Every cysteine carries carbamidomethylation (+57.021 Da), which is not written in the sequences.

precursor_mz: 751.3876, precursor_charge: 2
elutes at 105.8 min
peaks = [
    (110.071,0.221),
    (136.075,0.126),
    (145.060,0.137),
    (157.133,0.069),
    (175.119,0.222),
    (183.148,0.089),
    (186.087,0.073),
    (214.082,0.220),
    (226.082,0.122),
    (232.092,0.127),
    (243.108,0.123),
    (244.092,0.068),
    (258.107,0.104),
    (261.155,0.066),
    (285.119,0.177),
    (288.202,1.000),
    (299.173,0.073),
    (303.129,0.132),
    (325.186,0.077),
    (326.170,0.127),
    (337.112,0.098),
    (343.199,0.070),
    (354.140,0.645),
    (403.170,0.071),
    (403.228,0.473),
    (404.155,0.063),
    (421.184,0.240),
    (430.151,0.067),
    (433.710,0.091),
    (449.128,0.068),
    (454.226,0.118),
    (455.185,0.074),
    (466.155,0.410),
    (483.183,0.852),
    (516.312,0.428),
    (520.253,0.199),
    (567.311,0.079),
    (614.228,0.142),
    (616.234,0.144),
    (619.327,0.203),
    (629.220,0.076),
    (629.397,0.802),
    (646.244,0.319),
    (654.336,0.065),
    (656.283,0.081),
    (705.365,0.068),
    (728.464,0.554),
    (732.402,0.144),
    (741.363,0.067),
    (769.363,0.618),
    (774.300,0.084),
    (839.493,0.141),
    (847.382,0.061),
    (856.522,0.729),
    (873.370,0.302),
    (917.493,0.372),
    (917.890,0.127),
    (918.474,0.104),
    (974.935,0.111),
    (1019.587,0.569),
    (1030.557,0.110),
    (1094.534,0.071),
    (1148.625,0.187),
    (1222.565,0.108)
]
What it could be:
1) [-17.0265]-QNQEYQVLLDIR 99%
Modified residues: cyclisation to pyroglutamate on the N-terminus; Calculated monoisotopic mass: 1500.7573 Da; Mass error: +2.3 ppm; Intensity explained: 61%; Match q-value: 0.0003; Protein match: Keratin, type I cuticular Ha3-I (Krt33a, Q8K0Y2); Residues: 335-346
What each peak is: Y immonium 136.075, y1 175.119, b2 226.082, internal NQ 243.108, internal QE 258.107, y2 288.202, b3-17 337.112, b3 354.140, y3 403.228, a4 455.185, b4-17 466.155, b4 483.183, y4 516.312, b5-17 629.220, y5 629.397, b5 646.244, y6 728.464, b6 774.300, y7-17 839.493, y7 856.522, b7 873.370, y8 1019.587, y9 1148.625

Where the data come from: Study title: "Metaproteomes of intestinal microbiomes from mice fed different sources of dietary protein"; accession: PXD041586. Sample details: strain: C57BL/6J; material: feces; treatment: 20% casein protein diet. Digested with trypsin. Measured on Q Exactive HF (HCD).